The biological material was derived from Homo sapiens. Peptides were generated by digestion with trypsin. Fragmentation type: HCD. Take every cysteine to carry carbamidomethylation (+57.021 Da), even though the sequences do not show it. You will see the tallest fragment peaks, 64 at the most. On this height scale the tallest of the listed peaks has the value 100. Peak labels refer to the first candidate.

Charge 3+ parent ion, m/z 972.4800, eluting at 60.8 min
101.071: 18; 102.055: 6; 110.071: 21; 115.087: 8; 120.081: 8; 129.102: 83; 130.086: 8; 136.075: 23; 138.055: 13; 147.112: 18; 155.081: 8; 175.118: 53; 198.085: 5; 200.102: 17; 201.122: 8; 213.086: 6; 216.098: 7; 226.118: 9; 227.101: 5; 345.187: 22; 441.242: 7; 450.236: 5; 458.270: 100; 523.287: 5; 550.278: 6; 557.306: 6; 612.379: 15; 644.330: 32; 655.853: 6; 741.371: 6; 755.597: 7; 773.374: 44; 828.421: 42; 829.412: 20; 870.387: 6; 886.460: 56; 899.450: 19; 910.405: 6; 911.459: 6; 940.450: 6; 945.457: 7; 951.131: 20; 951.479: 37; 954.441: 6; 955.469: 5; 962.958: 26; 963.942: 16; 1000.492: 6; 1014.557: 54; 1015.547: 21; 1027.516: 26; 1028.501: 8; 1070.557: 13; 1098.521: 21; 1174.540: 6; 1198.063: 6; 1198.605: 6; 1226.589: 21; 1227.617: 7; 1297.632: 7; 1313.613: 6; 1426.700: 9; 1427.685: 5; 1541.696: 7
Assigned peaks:
175.118 → y1
644.330 → y6
773.374 → y7
886.460 → y8
1014.557 → y9
557.306 → y10^2
345.187 → b3
458.270 → b4
828.421 → b8
899.450 → b9
450.236 → b9^2
1027.516 → b10
1226.589 → b12
1297.632 → b13
1426.700 → b14
1541.696 → b15
1000.492 → y18-17^2
441.242 → b4-17
1198.605 → a12
155.081 → int(PG)
200.102 → int(AQ)
227.101 → int(EP)
101.071 → Imm-Q
102.055 → Imm-E
Hits:
#1 STRIPGTDAQAQAEDM(ox)NVKLEGEPSVR [firm, 99%]
Calculated monoisotopic mass: 2914.4091 Da
Matched intensity: 53%
Bonds covered: 15 of 26
Protein's organism: Homo sapiens
Neutral mass: 2914.418 Da